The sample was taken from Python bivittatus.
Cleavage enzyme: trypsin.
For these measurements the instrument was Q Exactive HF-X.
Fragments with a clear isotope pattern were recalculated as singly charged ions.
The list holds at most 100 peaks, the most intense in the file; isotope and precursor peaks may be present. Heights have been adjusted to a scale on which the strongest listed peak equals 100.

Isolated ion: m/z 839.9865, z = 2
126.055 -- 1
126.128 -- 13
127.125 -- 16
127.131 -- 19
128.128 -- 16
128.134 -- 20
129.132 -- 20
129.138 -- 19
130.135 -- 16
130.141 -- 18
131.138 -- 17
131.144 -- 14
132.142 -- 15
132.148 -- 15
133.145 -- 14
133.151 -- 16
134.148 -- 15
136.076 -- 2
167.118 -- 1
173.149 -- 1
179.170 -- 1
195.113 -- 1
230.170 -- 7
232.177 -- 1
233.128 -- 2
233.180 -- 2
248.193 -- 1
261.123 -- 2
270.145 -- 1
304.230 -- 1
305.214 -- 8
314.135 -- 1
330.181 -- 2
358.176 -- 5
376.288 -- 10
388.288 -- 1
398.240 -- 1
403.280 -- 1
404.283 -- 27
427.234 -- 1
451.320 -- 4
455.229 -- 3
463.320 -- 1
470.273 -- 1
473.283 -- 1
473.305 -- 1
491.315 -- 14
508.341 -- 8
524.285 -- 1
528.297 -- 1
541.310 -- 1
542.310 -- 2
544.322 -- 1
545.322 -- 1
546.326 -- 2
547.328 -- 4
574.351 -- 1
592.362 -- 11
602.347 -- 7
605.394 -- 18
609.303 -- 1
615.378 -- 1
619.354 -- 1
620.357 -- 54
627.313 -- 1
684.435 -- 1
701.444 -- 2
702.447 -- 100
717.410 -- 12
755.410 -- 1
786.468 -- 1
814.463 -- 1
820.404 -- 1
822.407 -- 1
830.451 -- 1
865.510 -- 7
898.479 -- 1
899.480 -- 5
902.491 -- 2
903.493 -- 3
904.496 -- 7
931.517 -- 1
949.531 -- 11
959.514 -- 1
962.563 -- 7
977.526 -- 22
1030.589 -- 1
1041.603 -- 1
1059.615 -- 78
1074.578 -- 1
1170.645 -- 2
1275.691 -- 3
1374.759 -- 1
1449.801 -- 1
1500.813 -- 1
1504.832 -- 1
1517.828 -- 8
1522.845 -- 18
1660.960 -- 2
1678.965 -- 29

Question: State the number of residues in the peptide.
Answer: It contains 10 residues.

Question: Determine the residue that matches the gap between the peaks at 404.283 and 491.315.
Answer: A difference of 87.032 is observed; it matches serine (S), residue mass 87.032.

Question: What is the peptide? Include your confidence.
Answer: (tmtpro)-VSEPPYPPGK(tmtpro) (prob. 99%)

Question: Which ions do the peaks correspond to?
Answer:
  702.447 y4
  1059.615 y7
  620.357 b3
  1678.965 parent
  404.283 b1
  977.526 b6
  128.134 reporter ion
  129.132 reporter ion
  129.138 reporter ion
  127.131 reporter ion
  605.394 y3
  130.141 reporter ion
  131.138 reporter ion
  127.125 reporter ion
  133.151 reporter ion
  130.135 reporter ion
  128.128 reporter ion
  132.142 reporter ion
  132.148 reporter ion
  134.148 reporter ion
  131.144 reporter ion
  491.315 b2
  133.145 reporter ion
  126.128 reporter ion
  717.410 b4
  949.531 a6
  592.362 a3
  376.288 a1
  508.341 y2
  305.214 intact tag
  962.563 y6
  602.347 b3-H2O
  865.510 y5
  358.176 internal-PPY
  451.320 y1
  1275.691 y9
  455.229 internal-PPYP
  261.123 internal-PY
  233.128 internal-PY-CO
  136.076 imm(Y)
  1170.645 y8-H2O
  684.435 y4-H2O
  814.463 b5
  473.305 b2-H2O
  959.514 b6-H2O
  609.303 internal-PPYPPG
  195.113 internal-PP
  1074.578 b7
  167.118 internal-PP-CO
  786.468 a5
  314.135 internal-SEP
  463.320 a2

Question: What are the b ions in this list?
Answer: b1, b2, b3, b4, b5, b6 and b7.